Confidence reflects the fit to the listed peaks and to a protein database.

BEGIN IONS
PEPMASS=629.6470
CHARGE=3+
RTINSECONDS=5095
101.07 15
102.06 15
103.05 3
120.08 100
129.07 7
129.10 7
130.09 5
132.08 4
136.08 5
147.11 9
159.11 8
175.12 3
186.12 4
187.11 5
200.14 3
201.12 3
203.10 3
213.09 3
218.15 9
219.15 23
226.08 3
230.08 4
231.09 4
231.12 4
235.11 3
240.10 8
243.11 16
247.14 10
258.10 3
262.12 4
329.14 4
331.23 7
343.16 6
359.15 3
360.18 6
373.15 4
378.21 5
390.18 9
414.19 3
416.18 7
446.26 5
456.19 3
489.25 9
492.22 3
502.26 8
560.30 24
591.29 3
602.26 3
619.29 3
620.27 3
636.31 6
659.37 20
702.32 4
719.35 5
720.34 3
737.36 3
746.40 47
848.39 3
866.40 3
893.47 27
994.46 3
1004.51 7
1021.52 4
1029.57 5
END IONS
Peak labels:
m/z 147.11: y1
m/z 218.15: y2
m/z 331.23: y3
m/z 446.26: y4
m/z 560.30: y5
m/z 659.37: y6
m/z 746.40: y7
m/z 893.47: y8
m/z 1021.52: y9
m/z 247.14: b2
m/z 489.25: b4
m/z 636.31: b5
m/z 737.36: b6
m/z 866.40: b7
m/z 994.46: b8
m/z 129.10: y1-H2O
m/z 130.09: y1-NH3
m/z 200.14: y2-H2O
m/z 201.12: y2-NH3
m/z 1004.51: y9-NH3
m/z 502.26: y9-H2O++
m/z 619.29: b5-NH3
m/z 719.35: b6-H2O
m/z 848.39: b7-H2O
m/z 219.15: a2
m/z 159.11: int. SV-CO
m/z 187.11: int. SV
m/z 230.08: int. ND
m/z 235.11: int. FS
m/z 240.10: int. EQ-H2O
m/z 243.11: int. NQ
m/z 258.10: int. EQ
m/z 262.12: int. FN
m/z 329.14: int. VND
m/z 343.16: int. NDL
m/z 359.15: int. TEQ
m/z 390.18: int. FNQ
m/z 414.19: int. NDLA
m/z 416.18: int. SVND
m/z 101.07: immonium Q
m/z 102.06: immonium E
m/z 120.08: immonium F
Candidate: VFNQFTEQFSVNDLAK
ID confidence: 0.99
Modifications: none | Theoretical neutral mass: 1885.9210 Da | Error: -1.0 ppm | Explained intensity: 85% | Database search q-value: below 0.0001 | Protein: NAD-dependent epimerase/dehydratase domain-containing protein (AXG93_1757s1090, A0A176WNV3) | Taxon: Marchantia polymorpha | Observed mass: 1885.919 Da

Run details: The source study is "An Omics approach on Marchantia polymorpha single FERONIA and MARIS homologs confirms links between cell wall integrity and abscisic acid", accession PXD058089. The sample derives from Marchantia polymorpha. The proteins had been digested by trypsin. MS/MS on Q Exactive Plus, fragmentation by HCD.